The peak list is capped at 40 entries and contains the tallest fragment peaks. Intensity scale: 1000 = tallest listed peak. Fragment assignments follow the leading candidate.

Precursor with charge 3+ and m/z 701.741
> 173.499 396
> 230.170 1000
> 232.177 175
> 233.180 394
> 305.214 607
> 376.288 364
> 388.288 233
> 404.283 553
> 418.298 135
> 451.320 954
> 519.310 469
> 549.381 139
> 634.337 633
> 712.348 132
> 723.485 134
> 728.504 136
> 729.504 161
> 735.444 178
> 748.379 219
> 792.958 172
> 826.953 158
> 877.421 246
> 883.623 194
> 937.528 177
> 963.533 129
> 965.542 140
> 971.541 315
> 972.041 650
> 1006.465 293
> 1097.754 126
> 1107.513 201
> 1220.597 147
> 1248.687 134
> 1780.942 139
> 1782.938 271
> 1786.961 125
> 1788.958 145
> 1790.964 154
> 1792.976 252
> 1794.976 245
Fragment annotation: y1 451.320; b3 634.337; cleaved tag 305.214; b1 404.283; b2 519.310; a1 376.288; b6 1006.465; b5 877.421; b4 748.379; b7 1107.513; y2 883.623; y7^2+ 735.444; y8^2+ 792.958; b9^2+ 826.953; b8 1220.597; y4^2+ 549.381; y4 1097.754
Peptide call: [TMTpro]-VDDNEETIK[TMTpro]K[TMTpro], 0.99
PTMs: a TMTpro tag on the N-terminus, a TMTpro tag on K9 and a TMTpro tag on K10; Explained intensity: 49%; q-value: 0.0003

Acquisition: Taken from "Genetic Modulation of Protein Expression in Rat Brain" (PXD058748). Origin (species): Rattus norvegicus. The protease here was trypsin. Fragmentation was carried out by HCD, with Orbitrap Fusion as the instrument.